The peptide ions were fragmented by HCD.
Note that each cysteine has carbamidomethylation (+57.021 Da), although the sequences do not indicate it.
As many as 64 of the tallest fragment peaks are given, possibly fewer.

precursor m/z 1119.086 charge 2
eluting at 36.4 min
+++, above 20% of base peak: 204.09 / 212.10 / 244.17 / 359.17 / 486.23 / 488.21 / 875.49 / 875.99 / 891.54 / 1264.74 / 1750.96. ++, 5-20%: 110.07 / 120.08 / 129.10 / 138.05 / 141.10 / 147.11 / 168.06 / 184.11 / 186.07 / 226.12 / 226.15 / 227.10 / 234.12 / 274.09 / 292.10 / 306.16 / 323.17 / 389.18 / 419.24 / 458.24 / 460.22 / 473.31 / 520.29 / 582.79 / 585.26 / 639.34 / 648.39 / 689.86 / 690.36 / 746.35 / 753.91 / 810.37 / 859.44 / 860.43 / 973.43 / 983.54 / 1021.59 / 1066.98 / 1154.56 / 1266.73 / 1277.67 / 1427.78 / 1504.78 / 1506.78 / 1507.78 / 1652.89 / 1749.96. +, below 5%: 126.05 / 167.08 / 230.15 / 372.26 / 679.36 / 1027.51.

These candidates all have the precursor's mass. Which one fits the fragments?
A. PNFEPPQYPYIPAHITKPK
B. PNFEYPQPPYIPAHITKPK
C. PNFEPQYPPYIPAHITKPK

A, i.e. PNFEPPQYPYIPAHITKPK.

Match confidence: 0.99
Interpreted peaks: 110.07 imm H; 120.08 imm F; 129.10 y1-H2O; 147.11 y1; 184.11 a2; 212.10 b2; 226.12 internal PQ; 226.15 y2-H2O; 227.10 internal EP; 230.15 internal TK; 244.17 y2; 306.16 internal PAH; 323.17 internal PPQ; 359.17 b3; 372.26 y3; 389.18 internal PQY; 419.24 internal IPAH; 460.22 a4; 473.31 y4; 486.23 internal PPQY; 488.21 b4; 520.29 internal PAHIT; 585.26 b5; 679.36 internal PYIPAH; 746.35 internal PPQYPY; 810.37 b7; 875.49 y15^2; 875.99 y15^2 iso1; 891.54 y8; 973.43 b8; 1264.74 y11; 1427.78 y12; 1652.89 y14; 1749.96 y15; 1750.96 y15 iso1